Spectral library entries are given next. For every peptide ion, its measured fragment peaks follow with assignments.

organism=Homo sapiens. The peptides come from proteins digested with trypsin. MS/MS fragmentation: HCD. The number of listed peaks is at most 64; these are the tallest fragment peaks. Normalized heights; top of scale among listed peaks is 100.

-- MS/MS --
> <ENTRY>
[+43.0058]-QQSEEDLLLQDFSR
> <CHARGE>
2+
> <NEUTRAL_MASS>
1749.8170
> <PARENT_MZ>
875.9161
1579.729 5
1563.741 6
1561.747 5 <y13-H2O>
1453.668 10
1451.700 34 <y12>
1364.666 22 <y11>
1347.682 4
1312.898 4
1235.618 47 <y10>
1217.612 8 <y10-H2O>
1106.580 38 <y9>
991.558 37 <y8>
878.468 61 <y7>
781.880 5
765.514 5
765.388 100 <y6>
760.280 11 <b6>
743.251 5 <b6-NH3>
702.291 5
700.255 4
687.324 4
667.271 4
652.302 80 <y5>
635.279 5 <y5-NH3>
589.211 21
572.187 8
571.201 12
524.245 47 <y4>
516.205 6 <b4>
507.221 4 <y4-NH3>
499.184 7
498.193 7 <b4-H2O>
481.168 13
474.185 5 <QSEE internal>
461.153 6 <SEED internal>
456.175 6
409.219 69 <y3>
387.164 7 <b3>
370.137 17 <b3-NH3>
369.153 7 <b3-H2O>
357.175 6 <LQD internal>
356.111 4
353.112 5
352.125 27
342.142 5
335.100 6
328.113 4
327.131 15
300.130 34 <b2>
283.104 29 <b2-NH3>
266.077 17
262.151 18 <y2>
241.080 5
240.098 8
216.097 6 <QS internal>
199.071 13
198.087 5 <QS-H2O internal>
175.119 24 <y1>
172.071 92 <b1>
171.076 4
158.091 5 <y1-NH3>
155.045 5
144.077 24 <a1>
129.065 13
Confidence: confident

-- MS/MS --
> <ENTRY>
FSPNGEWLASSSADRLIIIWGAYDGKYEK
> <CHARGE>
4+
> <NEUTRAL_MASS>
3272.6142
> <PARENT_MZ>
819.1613
3307.997 11
1443.767 10
1322.680 12
1321.678 9 <y23²⁺>
1229.635 14
1228.653 12 <y22²⁺>
1217.557 32
1216.569 59 <y10>
1201.650 9
1172.096 32 <y21²⁺>
1136.577 21 <y20²⁺>
1030.483 87 <y9>
1014.176 83 <y27³⁺ isotope>
1013.839 28 <y27³⁺>
1008.170 11
985.142 8
982.157 10
973.461 24 <y8>
944.146 9
943.832 9
943.516 9
916.447 10 <b17²⁺>
912.987 30 <y15²⁺>
912.489 15
903.444 8
902.426 56 <y7>
901.479 9
881.790 12
855.948 42
846.941 9
799.407 42
782.893 10
782.072 13
779.911 8
761.135 100
760.887 96
760.643 51
756.377 12
742.858 33
739.367 28 <y6>
734.349 10
708.785 8
665.323 9 <y11²⁺>
624.335 40 <y5>
608.787 54 <y10²⁺>
593.255 7
589.905 6
515.751 22 <y9²⁺>
439.221 10 <y3>
398.167 41 <PNGE internal>
300.172 9 <WL internal>
296.292 6
235.108 31 <b2>
212.103 24 <PN internal>
207.113 62 <a2>
187.086 5
184.108 6 <PN-CO internal>
162.092 24
159.092 66 <imm. W>
142.830 5
136.076 8 <imm. Y>
130.065 13
129.102 7 <y1-H2O>
120.081 54 <imm. F>
Confidence: confident

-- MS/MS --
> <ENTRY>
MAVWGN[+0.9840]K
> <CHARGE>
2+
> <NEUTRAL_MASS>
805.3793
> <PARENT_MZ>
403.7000
706.353 11
677.331 9
675.349 55 <y6>
604.311 51 <y5>
566.297 16
505.243 88 <y4>
502.244 5
488.217 7 <y4-NH3>
487.232 7 <y4-H2O>
451.268 12
386.206 11
359.136 5 <WGN[+0.9840] internal>
319.163 96 <y3>
306.122 10
301.152 16 <y3-H2O>
294.183 11
288.204 60
286.156 11 <VW internal>
278.126 6
272.596 5
271.177 8
262.141 54 <y2>
260.199 8
258.161 6 <VW-CO internal>
249.161 9
245.114 7 <y2-NH3>
244.130 12 <y2-H2O>
237.628 14
226.119 12
216.136 6
212.140 5
203.086 77 <b2>
201.124 16
199.109 6
198.124 8
187.145 18
187.088 7
185.165 6
183.113 6
175.120 39
175.091 100 <a2>
171.113 9 <AV internal>
169.134 18
169.098 6
159.092 26 <imm. W>
158.093 5
158.064 8
155.082 6
147.114 78 <y1>
143.119 25 <AV-CO internal>
141.103 6
136.076 26
130.087 41 <y1-NH3>
130.069 39
129.103 79 <y1-H2O>
129.066 5
127.087 16
120.082 37
115.087 6
113.072 6
110.072 19
104.054 83 <imm. M>
102.056 11
101.072 11
Confidence: confident

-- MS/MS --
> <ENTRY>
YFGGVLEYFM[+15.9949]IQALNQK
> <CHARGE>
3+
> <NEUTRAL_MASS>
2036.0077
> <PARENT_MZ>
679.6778
1400.698 5 <y11>
1271.646 11 <y10>
1223.547 9 <b10>
1207.652 6 <y10-CH4SO>
1108.580 14 <y9>
1076.514 12 <b9>
1044.580 10 <y9-CH4SO>
961.514 24 <y8>
929.441 22 <b8>
913.419 6
897.517 13 <y8-CH4SO>
831.942 7
814.479 59 <y7>
766.376 26 <b7>
748.363 6 <b7-H2O>
738.385 7 <a7>
721.362 7
701.396 59 <y6>
700.302 8
684.371 36 <y6-NH3>
683.388 11
637.336 10 <b6>
619.308 6
609.341 9 <a6>
587.214 6 <EYFM[+15.9949] internal>
573.336 70 <y5>
569.208 5
554.795 6 <y9²⁺>
538.263 6
524.251 15 <b5>
502.299 31 <y4>
496.255 17 <a5>
479.227 7
458.174 14 <YFM[+15.9949] internal>
427.230 5 <QALN internal>
425.179 7 <b4>
406.196 8 <LEY internal>
389.216 56 <y3>
372.189 14 <y3-NH3>
368.160 5 <b3>
361.187 12 <FGGV internal>
355.160 8
342.197 6
333.192 10
327.203 7 <GGVL internal>
313.187 6 <IQA internal>
311.139 25 <b2>
299.207 5
295.111 12 <FM[+15.9949] internal>
283.144 98 <a2>
275.171 12 <y2>
262.118 6 <FGG internal>
258.146 12 <y2-NH3>
257.160 8 <y2-H2O>
243.134 12 <LE internal>
243.109 9 <NQ internal>
242.150 6 <IQ internal>
233.132 9
214.119 14 <GGV internal>
214.087 11
147.113 9 <y1>
136.076 100 <imm. Y>
129.103 6 <y1-H2O>
120.081 74 <imm. F>
Confidence: confident